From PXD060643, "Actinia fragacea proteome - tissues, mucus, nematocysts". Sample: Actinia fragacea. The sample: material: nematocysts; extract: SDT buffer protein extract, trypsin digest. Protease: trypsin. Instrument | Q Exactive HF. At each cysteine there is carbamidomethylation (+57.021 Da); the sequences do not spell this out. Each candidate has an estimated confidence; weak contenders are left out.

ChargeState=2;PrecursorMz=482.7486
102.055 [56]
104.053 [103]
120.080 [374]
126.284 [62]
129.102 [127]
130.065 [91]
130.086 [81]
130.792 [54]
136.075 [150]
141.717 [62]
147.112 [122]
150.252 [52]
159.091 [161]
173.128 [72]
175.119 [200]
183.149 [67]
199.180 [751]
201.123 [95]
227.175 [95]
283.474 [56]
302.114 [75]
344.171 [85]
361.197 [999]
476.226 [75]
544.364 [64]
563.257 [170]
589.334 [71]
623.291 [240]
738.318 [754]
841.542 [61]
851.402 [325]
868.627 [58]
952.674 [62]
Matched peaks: 175.119 y1, 361.197 y2, 476.226 y3, 623.291 y4, 738.318 y5, 851.402 y6, 227.175 b2, 344.171 y2-17, 199.180 a2, 302.114 internal DW, 120.080 immonium F, 159.091 immonium W
Suggested sequence: LLDFDWR
Confidence: high, 99%
Calculated monoisotopic mass: 963.4814 Da
Share of listed intensity explained: 70%
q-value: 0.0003
Measured neutral mass: 963.483 Da